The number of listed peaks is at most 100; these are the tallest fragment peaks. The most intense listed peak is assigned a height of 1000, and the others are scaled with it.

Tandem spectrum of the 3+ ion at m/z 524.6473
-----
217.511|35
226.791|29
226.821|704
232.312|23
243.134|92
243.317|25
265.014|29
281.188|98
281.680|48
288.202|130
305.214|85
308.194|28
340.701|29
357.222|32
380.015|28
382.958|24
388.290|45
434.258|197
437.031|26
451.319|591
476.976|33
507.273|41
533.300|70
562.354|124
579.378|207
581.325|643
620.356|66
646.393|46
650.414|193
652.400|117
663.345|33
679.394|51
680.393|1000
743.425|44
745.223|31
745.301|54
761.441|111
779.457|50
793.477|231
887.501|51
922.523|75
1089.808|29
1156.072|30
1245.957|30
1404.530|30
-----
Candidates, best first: {"[+304.2071]-EFVIEAQK[+304.2071]": "secure, 99%"}
Modified residues: a TMTpro tag on the N-terminus and a TMTpro tag on K8
Elemental formula: C60[13C]14H120N12[15N]4O20
Calculated monoisotopic mass: 1570.9216 Da
Precursor error: -1.0 ppm
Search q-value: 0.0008
Observed mass: 1570.920 Da
Order taken from the database: none
Annotation: 243.134 internal-IE, 281.680 y2-NH3++, 305.214 cleaved tag, 434.258 b1, 451.319 y1, 562.354 y2-NH3, 579.378 y2, 581.325 b2, 650.414 y3, 652.400 a3, 680.393 b3, 761.441 y4-H2O, 779.457 y4, 793.477 b4, 922.523 b5

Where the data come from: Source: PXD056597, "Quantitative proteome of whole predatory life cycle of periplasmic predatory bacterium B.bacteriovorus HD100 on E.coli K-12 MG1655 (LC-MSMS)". The sample analysed here came from Bdellovibrio bacteriovorus HD100. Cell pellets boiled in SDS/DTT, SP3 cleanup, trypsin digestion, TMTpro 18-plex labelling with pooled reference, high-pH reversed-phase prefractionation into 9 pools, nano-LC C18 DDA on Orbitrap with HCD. Recorded for this sample: strain: HD100 and K-12 MG1655; material: cell pellet; genotype: wild type; medium: Ca/HEPES buffer. The digestion used trypsin. Note that the instrument was Orbitrap Fusion Lumos.